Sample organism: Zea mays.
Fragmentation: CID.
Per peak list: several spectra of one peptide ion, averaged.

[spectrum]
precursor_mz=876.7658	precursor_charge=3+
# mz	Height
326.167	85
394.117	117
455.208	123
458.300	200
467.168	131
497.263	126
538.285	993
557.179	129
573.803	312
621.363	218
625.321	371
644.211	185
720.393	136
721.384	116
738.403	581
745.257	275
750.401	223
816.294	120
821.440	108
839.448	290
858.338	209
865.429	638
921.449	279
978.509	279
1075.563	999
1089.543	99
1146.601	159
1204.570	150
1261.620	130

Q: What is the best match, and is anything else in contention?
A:
  TAGGPLQITSYDYDAPIDEYGILR	0.99

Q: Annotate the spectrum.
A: 326.17 -> PID internal, 394.12 -> DYD internal, 455.21 -> PIDE internal, 458.30 -> y4, 467.17 -> TSYD internal, 497.26 -> b6, 538.29 -> y9 2+, 557.18 -> YDYD internal, 573.80 -> y10 2+, 621.36 -> y5, 625.32 -> b7, 720.39 -> b8-H2O, 721.38 -> b8-NH3, 738.40 -> b8, 750.40 -> y6, 821.44 -> b9-H2O, 839.45 -> b9, 865.43 -> y7, 978.51 -> y8, 1075.56 -> y9, 1089.54 -> b11, 1146.60 -> y10, 1204.57 -> b12, 1261.62 -> y11

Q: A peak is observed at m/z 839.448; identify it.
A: The m/z 839.448 peak is b9, meaning the first 9 residues (TAGGPLQIT), charge 1+.

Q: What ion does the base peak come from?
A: m/z 1075.563, ion y9, the last 9 residues (PIDEYGILR), charge 1+.